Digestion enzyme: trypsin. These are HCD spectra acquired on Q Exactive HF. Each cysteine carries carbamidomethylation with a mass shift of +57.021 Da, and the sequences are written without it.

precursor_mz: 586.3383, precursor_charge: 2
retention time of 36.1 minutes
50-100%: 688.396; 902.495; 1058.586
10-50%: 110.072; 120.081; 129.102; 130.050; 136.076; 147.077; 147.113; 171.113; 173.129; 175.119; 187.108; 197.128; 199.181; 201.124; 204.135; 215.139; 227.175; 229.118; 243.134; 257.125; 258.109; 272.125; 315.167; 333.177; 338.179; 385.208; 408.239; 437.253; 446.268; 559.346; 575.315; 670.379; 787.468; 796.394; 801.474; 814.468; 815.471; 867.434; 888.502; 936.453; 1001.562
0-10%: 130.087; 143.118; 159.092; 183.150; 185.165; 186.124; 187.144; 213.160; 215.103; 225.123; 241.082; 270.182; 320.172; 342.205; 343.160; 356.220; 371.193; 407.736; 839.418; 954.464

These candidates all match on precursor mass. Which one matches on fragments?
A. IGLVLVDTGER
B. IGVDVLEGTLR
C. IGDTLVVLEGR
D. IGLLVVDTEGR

Answer: B
Matched b and y ions stand at 4 for A, 11 for B, 4 for C and 4 for D.

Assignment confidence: 99%
Peaks accounted for: 143.12 a(2), 171.11 b(2), 175.12 y(1), 270.18 b(3), 272.13 int GVD, 342.21 int VLE, 371.19 int GVDV, 385.21 b(4), 446.27 y(4), 575.32 y(5), 688.40 y(6), 787.47 y(7), 902.50 y(8), 1001.56 y(9), 1058.59 y(10)